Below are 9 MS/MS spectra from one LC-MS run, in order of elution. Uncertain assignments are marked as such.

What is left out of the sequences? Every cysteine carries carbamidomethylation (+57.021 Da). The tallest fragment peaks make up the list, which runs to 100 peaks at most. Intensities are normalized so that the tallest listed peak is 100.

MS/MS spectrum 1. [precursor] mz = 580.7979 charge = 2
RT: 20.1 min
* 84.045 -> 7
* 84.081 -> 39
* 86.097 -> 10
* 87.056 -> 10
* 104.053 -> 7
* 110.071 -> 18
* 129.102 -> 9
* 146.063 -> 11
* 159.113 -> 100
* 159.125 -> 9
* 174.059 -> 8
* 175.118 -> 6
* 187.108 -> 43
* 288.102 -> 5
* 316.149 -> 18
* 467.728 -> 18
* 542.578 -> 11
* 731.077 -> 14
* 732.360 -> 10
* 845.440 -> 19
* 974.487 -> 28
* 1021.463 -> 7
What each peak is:
- a2+, 159.113
- b2+, 187.108
- K-NH3 immonium, 84.081
- y7+, 974.487
- y6+, 845.440
- b3+, 316.149
- N immonium, 87.056
- L/I immonium, 86.097
- y5+, 732.360
- y1-H2O+, 129.102
- E-H2O immonium, 84.045
Proposed sequence: SVEIDNK(+114.04)NK
ID confidence: high
Other possibilities: -
Modifications: a diglycine remnant of ubiquitin on K7; Share of listed intensity explained: 72%; Residues whose order the peaks leave open: S1-V2, D5-K9

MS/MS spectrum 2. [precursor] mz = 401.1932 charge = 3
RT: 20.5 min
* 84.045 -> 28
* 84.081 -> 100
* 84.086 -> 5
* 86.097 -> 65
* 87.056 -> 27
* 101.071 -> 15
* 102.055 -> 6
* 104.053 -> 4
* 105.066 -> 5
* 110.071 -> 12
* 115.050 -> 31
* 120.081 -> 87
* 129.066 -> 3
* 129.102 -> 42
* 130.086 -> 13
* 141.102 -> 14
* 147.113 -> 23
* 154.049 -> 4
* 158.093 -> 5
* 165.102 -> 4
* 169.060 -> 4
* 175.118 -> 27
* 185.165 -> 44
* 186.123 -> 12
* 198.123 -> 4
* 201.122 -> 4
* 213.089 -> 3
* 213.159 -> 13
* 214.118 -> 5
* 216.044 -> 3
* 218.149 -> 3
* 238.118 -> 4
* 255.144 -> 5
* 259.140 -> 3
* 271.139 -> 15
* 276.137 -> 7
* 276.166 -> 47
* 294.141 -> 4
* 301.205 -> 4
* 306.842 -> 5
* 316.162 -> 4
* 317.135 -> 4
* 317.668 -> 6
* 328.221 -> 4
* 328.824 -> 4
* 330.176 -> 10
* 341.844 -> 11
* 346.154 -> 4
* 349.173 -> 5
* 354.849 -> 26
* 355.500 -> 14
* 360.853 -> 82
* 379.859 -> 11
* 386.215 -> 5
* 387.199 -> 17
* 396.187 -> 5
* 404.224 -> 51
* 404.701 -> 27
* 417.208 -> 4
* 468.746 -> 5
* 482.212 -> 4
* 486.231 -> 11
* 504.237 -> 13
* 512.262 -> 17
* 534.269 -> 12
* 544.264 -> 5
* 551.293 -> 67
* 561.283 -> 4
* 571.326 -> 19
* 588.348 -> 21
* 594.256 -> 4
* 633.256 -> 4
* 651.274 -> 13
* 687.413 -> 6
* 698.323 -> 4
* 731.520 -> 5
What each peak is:
- F immonium, 120.081
- y4+, 551.293
- y3+, 404.224
- y2+, 276.166
- Q-NH3 immonium, 84.045
- y1+, 175.118
- y3-NH3+, 387.199
- Q immonium, 101.071
- b4+, 504.237
- b5+, 651.274
- y4-NH3+, 534.269
- b4-H2O+, 486.231
- prec-CH4SO+++, 379.859
- b2+, 330.176
- y1-NH3+, 158.093
- y3-H2O+, 386.215
- y5+, 698.323
- b3+, 417.208
- M immonium, 104.053
- b5-H2O++, 317.135
- y2-NH3+, 259.140
Proposed sequence: SK(+114.04)SSM(+15.99)FQTR
ID confidence: very high
Other possibilities: -
Modifications: a diglycine remnant of ubiquitin on K2 and oxidation on M5; Share of listed intensity explained: 36%; Residues whose order the peaks leave open: S1-K2

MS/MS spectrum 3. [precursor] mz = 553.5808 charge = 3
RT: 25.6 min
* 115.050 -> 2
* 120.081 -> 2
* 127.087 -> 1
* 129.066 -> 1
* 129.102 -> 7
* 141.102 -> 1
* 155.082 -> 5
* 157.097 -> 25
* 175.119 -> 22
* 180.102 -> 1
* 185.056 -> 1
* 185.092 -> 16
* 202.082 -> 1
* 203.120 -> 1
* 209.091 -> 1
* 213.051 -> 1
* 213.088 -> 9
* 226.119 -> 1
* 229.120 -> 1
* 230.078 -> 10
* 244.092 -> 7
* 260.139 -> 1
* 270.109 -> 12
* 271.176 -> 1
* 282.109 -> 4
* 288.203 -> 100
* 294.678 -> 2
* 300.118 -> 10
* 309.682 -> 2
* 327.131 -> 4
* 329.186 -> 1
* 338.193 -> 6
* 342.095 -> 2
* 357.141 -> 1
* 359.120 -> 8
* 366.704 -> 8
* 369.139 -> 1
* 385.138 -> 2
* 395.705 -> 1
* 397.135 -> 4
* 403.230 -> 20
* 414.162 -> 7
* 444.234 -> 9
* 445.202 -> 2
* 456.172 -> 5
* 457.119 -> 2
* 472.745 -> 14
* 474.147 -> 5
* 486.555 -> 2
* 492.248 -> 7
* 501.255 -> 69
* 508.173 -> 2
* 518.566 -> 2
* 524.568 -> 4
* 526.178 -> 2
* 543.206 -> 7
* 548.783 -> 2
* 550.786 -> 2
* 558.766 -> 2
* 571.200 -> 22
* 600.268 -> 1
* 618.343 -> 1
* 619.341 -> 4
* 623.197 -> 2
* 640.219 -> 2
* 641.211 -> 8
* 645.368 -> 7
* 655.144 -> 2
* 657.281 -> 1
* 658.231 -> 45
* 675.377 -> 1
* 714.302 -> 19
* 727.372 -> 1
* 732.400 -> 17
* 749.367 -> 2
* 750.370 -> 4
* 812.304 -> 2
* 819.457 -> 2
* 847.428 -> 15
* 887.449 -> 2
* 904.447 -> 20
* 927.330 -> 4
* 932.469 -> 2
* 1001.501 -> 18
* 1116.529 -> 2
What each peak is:
- y2+, 288.203
- y8++, 501.255
- b6+, 658.231
- a2+, 157.097
- internal PDNED, 571.200
- y1+, 175.119
- y7+, 904.447
- y3+, 403.230
- internal PGDSK(+114.04)D, 714.302
- y8+, 1001.501
- y5+, 732.400
- b2+, 185.092
- y6+, 847.428
- internal DPG, 270.109
- b3+, 300.118
- internal DN, 230.078
- internal PD, 213.088
- internal DNE, 359.120
- b6-NH3+, 641.211
- y5++, 366.704
- internal NE, 244.092
- y8-H2O++, 492.248
- b5+, 543.206
- b4+, 414.162
- y4+, 645.368
- internal PDNE, 456.172
- internal DNED, 474.147
- internal PG, 155.082
- y13+++, 524.568
- b9+, 927.330
- b3-H2O+, 282.109
- b4-NH3+, 397.135
- internal PDN, 327.131
- internal DSK(+114.04), 445.202
- b6-H2O+, 640.219
- b5-NH3+, 526.178
- b8+, 812.304
- internal DPGD, 385.138
- y9++, 558.766
- y9+, 1116.529
- internal PG-CO, 127.087
- internal DN-CO, 202.082
- internal PGDS, 357.141
- y2-NH3+, 271.176
- internal DI, 229.120
Proposed sequence: SPDNEDPGDSK(+114.04)DIR
ID confidence: very high
Other possibilities: -
Modifications: a diglycine remnant of ubiquitin on K11; Share of listed intensity explained: 85%; Residues whose order the peaks leave open: none

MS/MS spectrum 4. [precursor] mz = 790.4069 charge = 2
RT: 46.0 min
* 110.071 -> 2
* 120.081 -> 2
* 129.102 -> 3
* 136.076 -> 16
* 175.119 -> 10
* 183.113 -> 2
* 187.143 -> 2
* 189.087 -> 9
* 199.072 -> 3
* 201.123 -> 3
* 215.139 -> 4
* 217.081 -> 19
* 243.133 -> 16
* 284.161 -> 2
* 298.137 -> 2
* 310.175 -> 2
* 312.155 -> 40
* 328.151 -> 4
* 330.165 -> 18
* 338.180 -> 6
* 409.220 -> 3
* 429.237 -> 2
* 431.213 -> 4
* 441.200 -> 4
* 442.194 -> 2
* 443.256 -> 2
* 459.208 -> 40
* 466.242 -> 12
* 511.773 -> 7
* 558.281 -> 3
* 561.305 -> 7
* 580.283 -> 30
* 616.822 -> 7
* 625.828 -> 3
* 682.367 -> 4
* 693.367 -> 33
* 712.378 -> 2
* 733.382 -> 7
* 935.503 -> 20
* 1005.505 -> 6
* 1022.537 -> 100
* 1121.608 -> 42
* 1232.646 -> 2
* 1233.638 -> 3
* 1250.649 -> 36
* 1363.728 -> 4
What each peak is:
- y8+, 1022.537
- y9+, 1121.608
- b4+, 459.208
- b3-H2O+, 312.155
- y10+, 1250.649
- y6+, 693.367
- y5+, 580.283
- y7+, 935.503
- b2+, 217.081
- b3+, 330.165
- internal IE, 243.133
- Y immonium, 136.076
- y4+, 466.242
- y1+, 175.119
- a2+, 189.087
- y8++, 511.773
- y10-H2O++, 616.822
- y9++, 561.305
- y8-NH3+, 1005.505
- y2+, 338.180
- internal TI, 215.139
- a4+, 431.213
- y11+, 1363.728
- b4-H2O+, 441.200
- y11++, 682.367
- b5+, 558.281
- y10++, 625.828
- y3+, 409.220
- b2-H2O+, 199.072
- internal TI-CO, 187.143
- y10-H2O+, 1232.646
- internal IEVS, 429.237
Proposed sequence: DTIEVSK(+114.04)LNGAYR
ID confidence: very high
Other possibilities: -
Modifications: a diglycine remnant of ubiquitin on K7; Share of listed intensity explained: 93%; Residues whose order the peaks leave open: D1-T2

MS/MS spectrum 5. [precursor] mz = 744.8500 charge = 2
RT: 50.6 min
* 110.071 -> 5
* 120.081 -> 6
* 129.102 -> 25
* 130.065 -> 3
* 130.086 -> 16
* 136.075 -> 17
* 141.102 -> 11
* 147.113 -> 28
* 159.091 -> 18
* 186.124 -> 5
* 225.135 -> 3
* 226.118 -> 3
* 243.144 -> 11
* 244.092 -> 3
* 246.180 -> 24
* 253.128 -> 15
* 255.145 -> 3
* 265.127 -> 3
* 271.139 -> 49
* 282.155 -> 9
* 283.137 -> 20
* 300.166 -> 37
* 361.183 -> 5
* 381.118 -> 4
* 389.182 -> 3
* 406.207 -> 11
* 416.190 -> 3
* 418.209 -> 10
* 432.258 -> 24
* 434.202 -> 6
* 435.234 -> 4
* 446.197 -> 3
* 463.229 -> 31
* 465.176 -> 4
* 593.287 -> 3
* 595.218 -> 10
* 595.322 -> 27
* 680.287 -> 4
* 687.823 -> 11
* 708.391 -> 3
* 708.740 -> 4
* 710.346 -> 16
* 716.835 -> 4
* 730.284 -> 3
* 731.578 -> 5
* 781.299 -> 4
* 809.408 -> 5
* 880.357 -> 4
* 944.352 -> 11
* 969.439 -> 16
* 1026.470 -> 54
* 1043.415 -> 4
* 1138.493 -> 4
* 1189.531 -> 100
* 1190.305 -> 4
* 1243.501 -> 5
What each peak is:
- y9+, 1189.531
- y8+, 1026.470
- b2+, 300.166
- b3+, 463.229
- y1+, 147.113
- y4+, 595.322
- y1-H2O+, 129.102
- y2+, 246.180
- y3+, 432.258
- b2-NH3+, 283.137
- W immonium, 159.091
- Y immonium, 136.075
- y5+, 710.346
- y7+, 969.439
- y1-NH3+, 130.086
- internal K(+114.04)Y, 406.207
- b2-H2O+, 282.155
- y6+, 809.408
- b9+, 1243.501
- a3+, 435.234
- internal YGC, 381.118
- internal DYW, 465.176
- b5+, 680.287
- b3-NH3+, 446.197
Proposed sequence: GK(+114.04)YGCVDYWVK
ID confidence: very high
Other possibilities: -
Modifications: a diglycine remnant of ubiquitin on K2; Share of listed intensity explained: 70%; Residues whose order the peaks leave open: G1-K2

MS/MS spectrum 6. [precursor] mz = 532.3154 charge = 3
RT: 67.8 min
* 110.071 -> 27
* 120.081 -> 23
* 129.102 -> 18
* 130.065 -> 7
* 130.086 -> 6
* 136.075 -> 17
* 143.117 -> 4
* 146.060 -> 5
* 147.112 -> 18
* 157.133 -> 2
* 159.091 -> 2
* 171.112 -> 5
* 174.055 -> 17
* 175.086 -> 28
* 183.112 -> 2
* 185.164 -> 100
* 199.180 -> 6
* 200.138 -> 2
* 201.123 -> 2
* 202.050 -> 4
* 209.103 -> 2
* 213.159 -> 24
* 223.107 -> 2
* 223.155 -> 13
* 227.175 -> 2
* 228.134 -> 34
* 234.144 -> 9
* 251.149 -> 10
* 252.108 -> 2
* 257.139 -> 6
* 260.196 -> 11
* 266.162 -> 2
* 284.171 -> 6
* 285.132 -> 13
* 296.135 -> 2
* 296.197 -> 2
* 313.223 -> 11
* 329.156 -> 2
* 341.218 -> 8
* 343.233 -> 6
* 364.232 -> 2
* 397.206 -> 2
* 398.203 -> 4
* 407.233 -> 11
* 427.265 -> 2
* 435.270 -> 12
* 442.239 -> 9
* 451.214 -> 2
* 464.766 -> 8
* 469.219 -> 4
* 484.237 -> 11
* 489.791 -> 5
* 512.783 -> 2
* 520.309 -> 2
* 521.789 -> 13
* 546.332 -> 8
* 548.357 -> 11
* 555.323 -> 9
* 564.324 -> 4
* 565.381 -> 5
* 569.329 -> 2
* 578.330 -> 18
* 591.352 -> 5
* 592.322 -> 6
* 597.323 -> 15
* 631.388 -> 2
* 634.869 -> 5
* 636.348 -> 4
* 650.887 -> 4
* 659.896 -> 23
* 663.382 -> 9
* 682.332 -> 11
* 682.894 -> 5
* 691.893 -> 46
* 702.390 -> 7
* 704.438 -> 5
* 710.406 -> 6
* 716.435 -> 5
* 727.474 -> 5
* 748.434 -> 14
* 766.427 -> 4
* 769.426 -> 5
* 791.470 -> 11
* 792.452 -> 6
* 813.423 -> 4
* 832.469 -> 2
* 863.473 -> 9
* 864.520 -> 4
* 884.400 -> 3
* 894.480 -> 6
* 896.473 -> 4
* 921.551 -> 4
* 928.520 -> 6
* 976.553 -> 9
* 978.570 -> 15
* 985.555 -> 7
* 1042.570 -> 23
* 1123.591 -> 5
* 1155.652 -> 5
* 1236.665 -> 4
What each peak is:
- a2+, 185.164
- y14++, 691.893
- internal LGG, 228.134
- H immonium, 110.071
- b2+, 213.159
- y10+, 1042.570
- y14-CH4SO++, 659.896
- y11++, 578.330
- y1-H2O+, 129.102
- y1+, 147.112
- y10-CH4SO+, 978.570
- y15++, 748.434
- y10++, 521.789
- y3+, 407.233
- y7+, 791.470
- y2+, 260.196
- y13++, 663.382
- y11-CH4SO++, 546.332
- internal LGGL, 341.218
- y8++, 464.766
- y9+, 985.555
- y1-NH3+, 130.086
- y3-CH4SO+, 343.233
- internal LL-CO, 199.180
- y8+, 928.520
- y15-CH4SO++, 716.435
- y5+, 591.352
- y7-CH4SO+, 727.474
- y11+, 1155.652
- internal LG, 171.112
- y10-CH4SO++, 489.791
- y12++, 634.869
- y6+, 704.438
- y14-H2O++, 682.894
- y9-CH4SO+, 921.551
- internal LG-CO, 143.117
- internal SL-H2O, 183.112
- internal SL, 201.123
- internal LL, 227.175
- y10-H2O++, 512.783
- y11-H2O++, 569.329
- internal GGH, 252.108
Proposed sequence: VLGGLLGGHSLAIM(+15.99)LK
ID confidence: very high
Other possibilities: -
Modifications: oxidation on M14; Share of listed intensity explained: 59%; Residues whose order the peaks leave open: A12-I13

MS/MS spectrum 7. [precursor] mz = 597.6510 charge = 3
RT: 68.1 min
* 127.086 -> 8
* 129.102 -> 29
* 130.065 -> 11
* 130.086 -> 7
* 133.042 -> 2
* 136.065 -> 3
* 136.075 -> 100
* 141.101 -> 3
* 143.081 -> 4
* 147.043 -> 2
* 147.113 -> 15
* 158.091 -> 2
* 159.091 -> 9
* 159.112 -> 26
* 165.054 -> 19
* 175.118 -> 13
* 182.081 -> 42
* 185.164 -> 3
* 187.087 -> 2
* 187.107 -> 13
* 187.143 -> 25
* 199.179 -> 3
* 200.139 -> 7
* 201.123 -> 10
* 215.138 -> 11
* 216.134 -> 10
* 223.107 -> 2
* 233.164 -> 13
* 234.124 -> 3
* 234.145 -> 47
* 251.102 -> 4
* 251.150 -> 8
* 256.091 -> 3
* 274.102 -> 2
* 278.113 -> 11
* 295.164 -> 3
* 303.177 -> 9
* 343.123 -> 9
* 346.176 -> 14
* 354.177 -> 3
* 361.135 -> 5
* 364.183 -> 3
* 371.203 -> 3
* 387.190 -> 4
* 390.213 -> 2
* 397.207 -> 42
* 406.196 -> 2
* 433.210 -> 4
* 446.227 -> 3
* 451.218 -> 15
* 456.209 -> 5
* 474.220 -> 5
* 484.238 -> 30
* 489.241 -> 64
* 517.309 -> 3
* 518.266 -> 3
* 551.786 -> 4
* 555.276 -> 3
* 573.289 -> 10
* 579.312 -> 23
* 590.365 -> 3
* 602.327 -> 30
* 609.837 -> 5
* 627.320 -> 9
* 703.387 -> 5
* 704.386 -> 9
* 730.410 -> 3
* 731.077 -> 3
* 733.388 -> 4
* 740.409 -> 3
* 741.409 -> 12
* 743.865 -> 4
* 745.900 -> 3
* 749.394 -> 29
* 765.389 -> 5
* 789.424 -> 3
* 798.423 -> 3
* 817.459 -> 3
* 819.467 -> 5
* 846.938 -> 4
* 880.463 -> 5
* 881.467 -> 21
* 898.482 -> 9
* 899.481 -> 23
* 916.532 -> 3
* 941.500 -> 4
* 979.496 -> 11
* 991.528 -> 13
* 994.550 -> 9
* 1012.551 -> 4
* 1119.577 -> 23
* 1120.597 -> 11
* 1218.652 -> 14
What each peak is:
- y5+, 489.241
- y6+, 602.327
- y7+, 749.394
- a2+, 159.112
- y9+, 1119.577
- y10+, 1218.652
- y8+, 991.528
- y1+, 175.118
- b2+, 187.107
- b6+, 573.289
- a3+, 216.134
- y3+, 303.177
- internal SGSE, 361.135
- y10++, 609.837
- y9-NH3++, 551.786
- b6-H2O+, 555.276
- internal GSE-H2O, 256.091
- internal GSE, 274.102
- y1-NH3+, 158.091
Proposed sequence: VSGSELVQK(+114.04)FIGEGAR
ID confidence: very high
Other possibilities: -
Modifications: a diglycine remnant of ubiquitin on K9; Share of listed intensity explained: 27%; Residues whose order the peaks leave open: V1-S2, G3-L6, G12-E13, G14-A15

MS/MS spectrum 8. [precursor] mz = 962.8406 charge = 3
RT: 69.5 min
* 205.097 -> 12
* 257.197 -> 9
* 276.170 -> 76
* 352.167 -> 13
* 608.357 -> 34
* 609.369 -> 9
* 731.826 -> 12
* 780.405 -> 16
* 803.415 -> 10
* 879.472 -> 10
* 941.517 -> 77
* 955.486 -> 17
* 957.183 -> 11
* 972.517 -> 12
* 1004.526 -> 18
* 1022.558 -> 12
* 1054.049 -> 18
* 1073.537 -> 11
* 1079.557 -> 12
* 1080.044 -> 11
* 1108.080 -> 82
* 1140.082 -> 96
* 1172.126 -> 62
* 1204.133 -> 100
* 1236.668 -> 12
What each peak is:
- y22++, 1204.133
- y21++, 1140.082
- y21-CH4SO++, 1108.080
- internal FK, 276.170
- y22-CH4SO++, 1172.126
- b5+, 608.357
- y19++, 1054.049
- y18++, 1004.526
- b7+, 780.405
- b3+, 352.167
- b2+, 205.097
- b8+, 879.472
- internal KK, 257.197
Proposed sequence: GFFKKGDVVIVLTGWRPGSGFTNTM(+15.99)R
ID confidence: low
Other possibilities: -

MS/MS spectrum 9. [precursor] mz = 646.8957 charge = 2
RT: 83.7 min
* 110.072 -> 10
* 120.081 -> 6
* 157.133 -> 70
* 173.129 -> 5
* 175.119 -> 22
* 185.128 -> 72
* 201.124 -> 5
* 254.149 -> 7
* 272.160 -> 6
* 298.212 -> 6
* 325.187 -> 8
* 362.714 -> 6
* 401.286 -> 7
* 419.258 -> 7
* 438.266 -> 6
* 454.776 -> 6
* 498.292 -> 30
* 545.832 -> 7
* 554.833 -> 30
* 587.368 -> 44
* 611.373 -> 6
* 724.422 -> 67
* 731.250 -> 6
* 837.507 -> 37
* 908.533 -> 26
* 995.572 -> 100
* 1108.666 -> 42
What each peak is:
- y8+, 995.572
- b2+, 185.128
- a2+, 157.133
- y5+, 724.422
- y4+, 587.368
- y9+, 1108.666
- y6+, 837.507
- y8++, 498.292
- y9++, 554.833
- y7+, 908.533
- y1+, 175.119
- H immonium, 110.072
- y3+, 401.286
- internal LSA-H2O, 254.149
- y6++, 419.258
- y9-H2O++, 545.832
- y5++, 362.714
- y10++, 611.373
- y7++, 454.776
- b5-H2O+, 438.266
- internal LSA, 272.160
- b3+, 298.212
- internal LS, 201.124
- internal LS-CO, 173.129
Proposed sequence: ALLSALHWLLR
ID confidence: very high
Other possibilities: -
Modifications: none; Share of listed intensity explained: 97%; Residues whose order the peaks leave open: none

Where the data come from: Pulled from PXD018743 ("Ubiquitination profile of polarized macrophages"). The biological material was derived from Mus musculus. Experimental condition: material: macrophages; treatment: interleukin-4; extract: K-ε-GG ubiquitin remnant peptide enrichment. Cleavage enzyme: trypsin. The mass spectrometer used was Q Exactive, with HCD as the fragmentation method.